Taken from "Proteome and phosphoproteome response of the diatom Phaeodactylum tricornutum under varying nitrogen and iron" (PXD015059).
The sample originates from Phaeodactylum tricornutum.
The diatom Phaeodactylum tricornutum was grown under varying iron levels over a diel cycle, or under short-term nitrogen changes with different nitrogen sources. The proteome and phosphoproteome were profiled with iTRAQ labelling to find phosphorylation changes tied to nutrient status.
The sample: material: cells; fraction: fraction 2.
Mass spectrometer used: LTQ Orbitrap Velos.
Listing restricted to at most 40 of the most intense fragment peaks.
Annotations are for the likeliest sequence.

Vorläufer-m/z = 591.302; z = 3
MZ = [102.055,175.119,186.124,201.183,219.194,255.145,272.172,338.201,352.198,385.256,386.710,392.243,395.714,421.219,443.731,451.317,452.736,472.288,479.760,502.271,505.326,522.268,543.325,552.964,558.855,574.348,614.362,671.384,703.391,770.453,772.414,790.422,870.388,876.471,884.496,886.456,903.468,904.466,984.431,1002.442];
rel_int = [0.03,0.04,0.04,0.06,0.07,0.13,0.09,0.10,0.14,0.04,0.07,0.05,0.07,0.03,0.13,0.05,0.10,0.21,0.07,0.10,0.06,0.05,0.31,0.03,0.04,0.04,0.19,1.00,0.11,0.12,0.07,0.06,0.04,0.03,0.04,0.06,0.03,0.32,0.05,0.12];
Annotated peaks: 102.055 is Imm-E; 175.119 is y_1; 255.145 is y_2-NH3; 272.172 is y_2; 385.256 is y_3; 392.243 is b_1; 472.288 is y_4; 505.326 is b_2; 543.325 is y_5; 574.348 is b_3-H3PO4; 614.362 is y_6; 671.384 is y_7; 703.391 is b_4-H3PO4; 770.453 is y_8; 790.422 is b_5-H3PO4; 870.388 is b_5-H2O; 884.496 is y_9; 886.456 is precursor^2; 904.466 is b_6-H3PO4; 984.431 is b_6-H2O; 1002.442 is b_6
Best match: (+304.21)-SLS(+79.97)ESNVGAASLPR
Confidence: 0.98
Formula: C64[13C]7H123N21[15N]O28P | Order not shown by the fragments: S3-S5